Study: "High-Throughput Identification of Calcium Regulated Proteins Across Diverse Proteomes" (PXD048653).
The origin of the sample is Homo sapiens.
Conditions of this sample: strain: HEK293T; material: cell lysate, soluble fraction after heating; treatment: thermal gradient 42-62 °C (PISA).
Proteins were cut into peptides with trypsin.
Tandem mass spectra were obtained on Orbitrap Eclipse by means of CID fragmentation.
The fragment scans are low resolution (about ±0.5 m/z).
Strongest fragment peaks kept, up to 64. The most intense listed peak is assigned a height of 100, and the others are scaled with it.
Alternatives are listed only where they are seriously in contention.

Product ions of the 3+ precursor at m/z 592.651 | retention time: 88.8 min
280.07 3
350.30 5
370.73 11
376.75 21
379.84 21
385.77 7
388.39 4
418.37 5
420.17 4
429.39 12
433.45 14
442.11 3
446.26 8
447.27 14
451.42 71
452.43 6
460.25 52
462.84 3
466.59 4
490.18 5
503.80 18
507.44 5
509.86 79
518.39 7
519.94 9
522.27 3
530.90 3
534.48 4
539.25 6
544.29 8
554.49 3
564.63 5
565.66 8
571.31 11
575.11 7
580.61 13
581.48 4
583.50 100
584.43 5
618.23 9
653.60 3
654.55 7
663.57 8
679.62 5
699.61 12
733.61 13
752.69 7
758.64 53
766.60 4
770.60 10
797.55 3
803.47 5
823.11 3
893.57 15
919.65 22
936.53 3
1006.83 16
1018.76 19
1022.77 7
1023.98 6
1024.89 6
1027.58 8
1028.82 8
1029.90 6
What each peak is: 451.42 is y1 +K(tmtpro), 758.64 is y3 +C(cam)F, 379.84 is y3^2, 429.39 is y4^2 +V, 679.62 is y8^2, 733.61 is b4, 919.65 is b5 +W, 460.25 is b5^2, 1018.76 is b6 +V, 509.86 is b6^2, 663.57 is b8^2 +C(cam)F, 433.45 is y1-18, 580.61 is y2-18, 452.43 is y1 iso1, 581.48 is y2-18 iso1
Sequences that fit:
  (tmtpro)-NANEWVC(cam)FK(tmtpro) - 0.99
Mods: a TMTpro tag on the N-terminus, carbamidomethylation on C7 and a TMTpro tag on K9; Bonds covered: 5 of 8; Species: Homo sapiens; Neutral mass: 1774.931 Da; Residues the ladder does not order: A2-E4, C7-F8